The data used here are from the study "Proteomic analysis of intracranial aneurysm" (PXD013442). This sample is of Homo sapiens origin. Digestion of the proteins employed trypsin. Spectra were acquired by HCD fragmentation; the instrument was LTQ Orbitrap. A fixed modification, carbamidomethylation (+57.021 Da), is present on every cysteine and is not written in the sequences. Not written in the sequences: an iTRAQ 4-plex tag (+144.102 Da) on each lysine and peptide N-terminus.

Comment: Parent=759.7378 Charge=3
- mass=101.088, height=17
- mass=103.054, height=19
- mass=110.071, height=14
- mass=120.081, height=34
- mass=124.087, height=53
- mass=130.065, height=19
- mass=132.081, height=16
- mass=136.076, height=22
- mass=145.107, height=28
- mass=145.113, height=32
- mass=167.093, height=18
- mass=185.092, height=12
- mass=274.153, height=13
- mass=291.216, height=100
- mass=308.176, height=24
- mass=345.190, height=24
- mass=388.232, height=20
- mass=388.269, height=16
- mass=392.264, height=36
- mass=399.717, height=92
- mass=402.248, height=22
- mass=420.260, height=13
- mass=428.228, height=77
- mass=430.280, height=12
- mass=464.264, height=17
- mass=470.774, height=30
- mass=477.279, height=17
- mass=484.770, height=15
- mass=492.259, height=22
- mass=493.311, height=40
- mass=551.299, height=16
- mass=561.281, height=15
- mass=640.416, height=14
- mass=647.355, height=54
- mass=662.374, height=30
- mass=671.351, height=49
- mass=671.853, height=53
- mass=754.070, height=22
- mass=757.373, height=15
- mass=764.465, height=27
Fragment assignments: 291.216 [y(1)] | 392.264 [y(2)] | 493.311 [y(3)] | 764.465 [y(6)] | 662.374 [y(10)²⁺] | 274.153 [b(1)] | 345.190 [b(2)] | 492.259 [b(3)] | 671.351 [b(9)²⁺] | 757.373 [b(11)²⁺] | 561.281 [b(4)-H2O] | 464.264 [a(3)] | 754.070 [p-NH3³⁺] | 120.081 [Imm-F] | 671.853 [b(9)²⁺ 13C]
Plausible peptides:
* EAFSLFDKDGDGTITTK (very high)
Elemental formula: C93[13C]9H161N22[15N]3O33
Monoisotopic mass: 2276.1902 Da
Precursor mass error: +0.6 ppm
Order not shown by the fragments: S4-D7, K8-D9, G10-D11, G12-I14